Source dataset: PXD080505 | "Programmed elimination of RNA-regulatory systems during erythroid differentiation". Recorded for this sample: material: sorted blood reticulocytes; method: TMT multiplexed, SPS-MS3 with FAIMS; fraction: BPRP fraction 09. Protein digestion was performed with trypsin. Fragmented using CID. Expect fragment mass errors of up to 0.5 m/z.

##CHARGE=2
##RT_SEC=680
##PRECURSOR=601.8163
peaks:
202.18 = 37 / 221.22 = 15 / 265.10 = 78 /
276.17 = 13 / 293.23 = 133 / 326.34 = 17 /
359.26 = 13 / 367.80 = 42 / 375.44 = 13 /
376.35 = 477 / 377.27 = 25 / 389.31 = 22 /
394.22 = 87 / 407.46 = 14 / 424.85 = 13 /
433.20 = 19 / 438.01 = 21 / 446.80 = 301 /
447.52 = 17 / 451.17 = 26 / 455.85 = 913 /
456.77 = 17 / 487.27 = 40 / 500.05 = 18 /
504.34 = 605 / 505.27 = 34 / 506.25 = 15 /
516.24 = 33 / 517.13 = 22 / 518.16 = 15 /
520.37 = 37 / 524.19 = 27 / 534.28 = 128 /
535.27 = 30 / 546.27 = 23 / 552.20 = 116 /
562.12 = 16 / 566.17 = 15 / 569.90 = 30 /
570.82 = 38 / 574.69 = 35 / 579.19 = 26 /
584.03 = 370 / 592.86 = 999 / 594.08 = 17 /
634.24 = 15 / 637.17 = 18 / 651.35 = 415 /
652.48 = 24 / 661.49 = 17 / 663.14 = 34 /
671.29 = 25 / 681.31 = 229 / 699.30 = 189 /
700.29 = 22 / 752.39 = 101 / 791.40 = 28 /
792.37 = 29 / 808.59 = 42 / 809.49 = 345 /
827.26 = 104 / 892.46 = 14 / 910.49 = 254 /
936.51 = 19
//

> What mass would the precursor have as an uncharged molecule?
First m/z − 1.00728, then × 2: 1201.618 Da.

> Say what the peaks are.
376.35 → y1
504.34 → y2
651.35 → y3
752.39 → y4
809.49 → y5
910.49 → y6
455.85 → y6²⁺
520.37 → y7²⁺
293.23 → b2
394.22 → b3
451.17 → b4
552.20 → b5
699.30 → b6
827.26 → b7
487.27 → y2-NH3
791.40 → y5-H2O
792.37 → y5-NH3
446.80 → y6-H2O²⁺
534.28 → b5-H2O
681.31 → b6-H2O
265.10 → a2
524.19 → a5
671.29 → a6
592.86 → p-H2O²⁺
377.27 → y1 iso1
505.27 → y2 iso1
535.27 → b5-H2O iso1
652.48 → y3 iso1
700.29 → b6 iso1

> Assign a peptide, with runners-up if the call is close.
YETGTFQK[+229.1629] (prob. 99%)

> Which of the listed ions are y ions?
y1, y2, y3, y4, y5, y6 and y7.

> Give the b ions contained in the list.
b2, b3, b4, b5, b6 and b7.